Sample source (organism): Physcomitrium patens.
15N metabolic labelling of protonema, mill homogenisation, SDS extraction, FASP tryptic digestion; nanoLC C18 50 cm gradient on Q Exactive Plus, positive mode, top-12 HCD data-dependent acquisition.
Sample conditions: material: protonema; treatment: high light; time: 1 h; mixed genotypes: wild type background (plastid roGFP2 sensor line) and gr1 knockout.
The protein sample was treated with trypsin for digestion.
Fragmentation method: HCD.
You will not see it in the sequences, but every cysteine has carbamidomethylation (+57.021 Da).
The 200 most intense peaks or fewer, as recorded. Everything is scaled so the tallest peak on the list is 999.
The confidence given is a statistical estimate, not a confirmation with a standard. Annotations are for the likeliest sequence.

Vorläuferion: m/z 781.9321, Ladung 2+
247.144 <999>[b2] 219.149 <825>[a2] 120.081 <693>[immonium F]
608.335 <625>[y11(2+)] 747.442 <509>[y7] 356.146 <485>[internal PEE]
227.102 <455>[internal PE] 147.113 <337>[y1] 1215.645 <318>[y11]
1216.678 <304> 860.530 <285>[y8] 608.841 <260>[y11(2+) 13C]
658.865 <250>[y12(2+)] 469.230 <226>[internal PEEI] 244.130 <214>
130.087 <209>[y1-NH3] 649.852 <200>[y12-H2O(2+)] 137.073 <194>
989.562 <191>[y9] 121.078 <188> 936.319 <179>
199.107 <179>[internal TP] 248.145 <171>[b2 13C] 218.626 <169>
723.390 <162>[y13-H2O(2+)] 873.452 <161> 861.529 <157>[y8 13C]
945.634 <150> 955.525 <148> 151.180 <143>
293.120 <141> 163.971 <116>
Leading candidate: VFTPEEISAMVLVK
Match confidence: probable, 90%
Other contenders: nothing close
Formula: C72H119N15O21S
Protein: Uncharacterized protein (LOC112288048, A9T7Y9)
Protein's organism: Physcomitrium patens